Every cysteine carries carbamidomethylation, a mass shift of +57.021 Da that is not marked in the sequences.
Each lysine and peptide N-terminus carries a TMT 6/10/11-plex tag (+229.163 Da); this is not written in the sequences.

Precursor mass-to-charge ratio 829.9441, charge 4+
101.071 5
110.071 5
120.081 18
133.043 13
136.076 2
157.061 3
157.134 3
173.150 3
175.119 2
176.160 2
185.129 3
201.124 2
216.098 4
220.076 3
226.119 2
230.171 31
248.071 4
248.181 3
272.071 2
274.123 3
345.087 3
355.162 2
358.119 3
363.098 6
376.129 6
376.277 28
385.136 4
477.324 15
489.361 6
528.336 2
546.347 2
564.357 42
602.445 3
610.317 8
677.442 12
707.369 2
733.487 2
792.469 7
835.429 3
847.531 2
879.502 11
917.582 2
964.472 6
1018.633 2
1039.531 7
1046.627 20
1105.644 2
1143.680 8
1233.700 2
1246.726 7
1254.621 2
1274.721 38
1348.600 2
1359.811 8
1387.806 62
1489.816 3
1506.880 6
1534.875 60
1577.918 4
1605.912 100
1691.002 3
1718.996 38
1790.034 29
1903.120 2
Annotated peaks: 101.071 (Imm-Q); 120.081 (Imm-F); 133.043 (Imm-C(cam)); 157.134 (AL-CO internal); 185.129 (AL internal); 201.124 (IS internal); 216.098 (SQ internal); 220.076 (CS-CO internal); 230.171 (cleaved tag); 248.071 (CS internal); 274.123 (IC internal); 345.087 (CSD-H2O internal); 355.162 (QEP internal); 358.119 (CSQ-H2O internal); 363.098 (CSD internal); 376.129 (CSQ internal); 376.277 (y1); 477.324 (y2); 546.347 (y3-H2O); 564.357 (y3); 677.442 (y4); 792.469 (y5); 879.502 (y6); 917.582 (b4); 1018.633 (a5); 1039.531 (y7); 1046.627 (b5); 1143.680 (b6); 1246.726 (a7); 1254.621 (y9); 1274.721 (b7); 1359.811 (a8); 1387.806 (b8); 1506.880 (a9); 1534.875 (b9); 1577.918 (a10); 1605.912 (b10); 1691.002 (a11); 1718.996 (b11); 1790.034 (b12); 1903.120 (b13)
Peptide: TTKQEPMLFALAICSQCSDISTK (prob. 0.99)
Molecular formula: C135[13C]12H245N32[15N]3O44S3 | Theoretical neutral mass: 3315.7485 Da | Mass error: -0.4 ppm | Share of listed intensity explained: 90% | Bond coverage: 18 of 22 | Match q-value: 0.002 | Protein match: RNA-binding protein RO60 (RO60, P10155) | Protein positions: 86-108 | Measured neutral mass: 3315.747 Da | Order taken from the database: T1-Q4, S15-Q16

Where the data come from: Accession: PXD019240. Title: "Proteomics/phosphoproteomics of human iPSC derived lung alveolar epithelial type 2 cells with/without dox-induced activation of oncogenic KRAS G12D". Species: Homo sapiens. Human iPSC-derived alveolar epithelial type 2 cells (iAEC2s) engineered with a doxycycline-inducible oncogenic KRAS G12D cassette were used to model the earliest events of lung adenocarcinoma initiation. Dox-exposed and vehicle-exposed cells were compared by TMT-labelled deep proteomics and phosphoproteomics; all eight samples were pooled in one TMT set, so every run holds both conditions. Recorded for this sample: strain: iPSC line with NKX2-1 GFP and SFTPC tdTomato reporters; material: iPSC-derived alveolar epithelial type 2 cells; genotype: doxycycline-inducible KRAS G12D in AAVS1; extract: whole proteome; tmt mix: doxycycline vs vehicle. Protease used: trypsin. Which instrument? Q Exactive HF-X. Note that fragments of known charge are reported as if singly charged.